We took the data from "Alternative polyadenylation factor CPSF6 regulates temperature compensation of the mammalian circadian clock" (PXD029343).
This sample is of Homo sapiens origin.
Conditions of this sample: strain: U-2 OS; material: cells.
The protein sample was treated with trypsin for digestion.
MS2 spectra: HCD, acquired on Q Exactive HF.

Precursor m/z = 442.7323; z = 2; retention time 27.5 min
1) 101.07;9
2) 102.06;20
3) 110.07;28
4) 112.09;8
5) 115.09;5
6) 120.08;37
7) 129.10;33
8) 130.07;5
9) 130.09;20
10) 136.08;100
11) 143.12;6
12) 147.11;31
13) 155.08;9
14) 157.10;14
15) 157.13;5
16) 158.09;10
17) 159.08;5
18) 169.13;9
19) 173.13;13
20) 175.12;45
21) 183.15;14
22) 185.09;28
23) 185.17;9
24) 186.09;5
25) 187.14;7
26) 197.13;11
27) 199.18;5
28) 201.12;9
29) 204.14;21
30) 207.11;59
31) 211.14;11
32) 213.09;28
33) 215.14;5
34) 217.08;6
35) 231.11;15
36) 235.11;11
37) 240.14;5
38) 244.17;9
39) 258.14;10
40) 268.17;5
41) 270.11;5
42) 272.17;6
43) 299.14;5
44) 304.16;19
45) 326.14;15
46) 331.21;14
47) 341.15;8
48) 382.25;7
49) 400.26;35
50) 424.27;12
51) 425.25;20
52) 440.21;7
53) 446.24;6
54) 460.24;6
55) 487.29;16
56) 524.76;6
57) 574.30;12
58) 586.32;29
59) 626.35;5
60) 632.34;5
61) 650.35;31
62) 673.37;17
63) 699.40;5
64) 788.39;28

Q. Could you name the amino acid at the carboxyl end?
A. Lysine [K].

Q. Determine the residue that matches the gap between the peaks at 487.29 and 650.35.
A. The residue mass of tyrosine (Y) is 163.06, which matches the gap of 163.06.

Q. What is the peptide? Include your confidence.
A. AYYSPVGK
Confidence: 99%
Also possible: none close

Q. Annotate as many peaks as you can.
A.
147.11	y1+
204.14	y2+
400.26	y4+
487.29	y5+
650.35	y6+
235.11	b2+
129.10	y1-H2O+
130.09	y1-NH3+
382.25	y4-H2O+
632.34	y6-H2O+
207.11	a2+
136.08	imm(Y)

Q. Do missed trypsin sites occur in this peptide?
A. None.